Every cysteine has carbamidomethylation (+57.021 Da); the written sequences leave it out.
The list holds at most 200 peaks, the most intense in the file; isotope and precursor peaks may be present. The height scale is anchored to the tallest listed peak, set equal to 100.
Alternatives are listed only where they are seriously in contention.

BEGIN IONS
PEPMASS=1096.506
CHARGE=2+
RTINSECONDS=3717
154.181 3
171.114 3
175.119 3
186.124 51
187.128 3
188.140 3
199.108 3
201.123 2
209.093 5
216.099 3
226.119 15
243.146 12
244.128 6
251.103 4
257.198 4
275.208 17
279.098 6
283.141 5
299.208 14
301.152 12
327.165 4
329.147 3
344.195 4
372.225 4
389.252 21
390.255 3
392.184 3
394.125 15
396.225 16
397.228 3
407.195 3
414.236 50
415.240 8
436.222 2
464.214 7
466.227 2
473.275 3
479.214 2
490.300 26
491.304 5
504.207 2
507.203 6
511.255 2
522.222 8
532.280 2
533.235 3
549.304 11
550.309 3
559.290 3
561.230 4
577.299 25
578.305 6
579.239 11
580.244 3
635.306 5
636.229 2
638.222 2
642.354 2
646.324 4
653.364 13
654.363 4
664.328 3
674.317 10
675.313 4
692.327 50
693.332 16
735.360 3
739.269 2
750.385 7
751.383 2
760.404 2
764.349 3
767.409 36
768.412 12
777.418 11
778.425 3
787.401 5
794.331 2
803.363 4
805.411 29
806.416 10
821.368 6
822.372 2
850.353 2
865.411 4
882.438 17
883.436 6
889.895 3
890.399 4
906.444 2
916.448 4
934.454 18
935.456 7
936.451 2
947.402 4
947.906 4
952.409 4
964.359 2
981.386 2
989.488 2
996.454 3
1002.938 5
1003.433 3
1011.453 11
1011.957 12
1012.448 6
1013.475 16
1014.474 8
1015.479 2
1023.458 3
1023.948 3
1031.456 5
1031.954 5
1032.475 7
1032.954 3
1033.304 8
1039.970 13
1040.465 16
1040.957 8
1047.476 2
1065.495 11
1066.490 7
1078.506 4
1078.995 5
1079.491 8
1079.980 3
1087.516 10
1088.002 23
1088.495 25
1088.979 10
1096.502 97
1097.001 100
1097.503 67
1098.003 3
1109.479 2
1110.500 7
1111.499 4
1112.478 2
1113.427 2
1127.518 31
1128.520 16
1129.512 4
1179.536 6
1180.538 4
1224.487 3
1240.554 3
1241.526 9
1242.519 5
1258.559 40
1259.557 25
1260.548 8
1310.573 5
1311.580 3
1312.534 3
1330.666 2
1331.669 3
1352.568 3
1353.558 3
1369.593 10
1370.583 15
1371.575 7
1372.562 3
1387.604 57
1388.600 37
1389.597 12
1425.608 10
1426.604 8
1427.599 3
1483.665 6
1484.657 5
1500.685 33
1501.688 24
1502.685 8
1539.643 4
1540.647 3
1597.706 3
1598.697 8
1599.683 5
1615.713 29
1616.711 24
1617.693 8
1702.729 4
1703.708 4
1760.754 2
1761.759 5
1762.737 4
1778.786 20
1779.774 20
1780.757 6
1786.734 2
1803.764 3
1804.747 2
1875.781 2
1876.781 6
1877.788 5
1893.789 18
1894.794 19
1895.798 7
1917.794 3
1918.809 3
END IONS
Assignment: IGKDYDIEMNMDNYTNKK (prob. 0.99)
Mods: none
Intensity explained: 84%
Backbone bonds with an ion: 17 of 17
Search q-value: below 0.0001
Neutral mass: 2190.997 Da
Residues the ladder does not order: none
Peak labels: 171.114 b2 | 186.124 int(GK) | 187.128 int(GK) 13C | 216.099 int(TN) | 243.146 int(NK) | 244.128 int(KD) | 251.103 int(DY-CO) | 257.198 y2-H2O | 275.208 y2 | 279.098 int(DY) | 299.208 b3 | 301.152 int(GKD) | 344.195 int(TNK) | 372.225 y3-NH3 | 389.252 y3 | 390.255 y3 13C | 392.184 int(YDI) | 394.125 int(DYD) | 396.225 b4-H2O | 397.228 b4-H2O 13C | 407.195 int(KDY) | 414.236 b4 | 415.240 b4 13C | 464.214 int(GKDY) | 473.275 y4-NH3 | 490.300 y4 | 491.304 y4 13C | 522.222 int(KDYD) | 549.304 a5 | 550.309 a5 13C | 559.290 b5-H2O | 577.299 b5 | 578.305 b5 13C | 653.364 y5 | 654.363 y5 13C | 664.328 a6 | 674.317 b6-H2O | 692.327 b6 | 693.332 b6 13C | 750.385 y6-NH3 | 751.383 y6-NH3 13C | 767.409 y6 | 768.412 y6 13C | 777.418 a7 | 778.425 a7 13C | 787.401 b7-H2O | 805.411 b7 | 806.416 b7 13C | 865.411 y7-NH3 | 882.438 y7 | 883.436 y7 13C | 889.895 y14++ | 890.399 y14++ 13C | 916.448 b8-H2O | 934.454 b8 | 935.456 b8 13C | 947.402 y15++ | 947.906 y15++ 13C | 996.454 y8-NH3 | 1002.938 y16-NH3++ | 1003.433 y16-NH3++ 13C | 1011.453 y16++ | 1011.957 y16++ 13C | 1013.475 y8 | 1014.474 y8 13C | 1015.479 y8 13C2 | 1023.458 b17++ | 1031.456 y17-NH3++ | 1031.954 y17-NH3++ 13C | 1039.970 y17++ | 1040.465 y17++ 13C | 1047.476 b9-H2O | 1065.495 b9 | 1066.490 b9 13C | 1088.002 precursor-NH3++ | 1088.495 precursor-NH3++ 13C | 1096.502 precursor++ | 1097.001 precursor++ 13C | 1097.503 precursor++ 13C2 | 1098.003 precursor++ 13C3 | 1110.500 y9-NH3 | 1111.499 y9-NH3 13C | 1127.518 y9 | 1128.520 y9 13C | 1179.536 b10 | 1180.538 b10 13C | 1240.554 y10-H2O | 1241.526 y10-NH3 | 1242.519 y10-NH3 13C | 1258.559 y10 | 1259.557 y10 13C | 1310.573 b11 | 1311.580 b11 13C | 1369.593 y11-H2O | 1370.583 y11-NH3 | 1371.575 y11-NH3 13C | 1387.604 y11 | 1388.600 y11 13C | 1389.597 y11 13C2 | 1425.608 b12 | 1426.604 b12 13C | 1427.599 b12 13C2 | 1483.665 y12-NH3 | 1484.657 y12-NH3 13C | 1500.685 y12 | 1501.688 y12 13C | 1502.685 y12 13C2 | 1539.643 b13 | 1540.647 b13 13C | 1597.706 y13-H2O | 1598.697 y13-NH3 | 1615.713 y13 | 1616.711 y13 13C | 1760.754 y14-H2O | 1761.759 y14-NH3 | 1778.786 y14 | 1786.734 b15-NH3 | 1803.764 b15 | 1875.781 y15-H2O | 1876.781 y15-NH3 | 1877.788 y15-NH3 13C | 1893.789 y15 | 1894.794 y15 13C | 1895.798 y15 13C2 | 1917.794 b16 | 1918.809 b16 13C

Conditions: The sample under study is from Bombyx mori. Sample conditions: material: whole animal; time: pupa, day 3 post-pupation; stage: pupa. The proteins underwent trypsin digestion. Spectra were acquired by HCD fragmentation; the instrument was Orbitrap Exploris 480.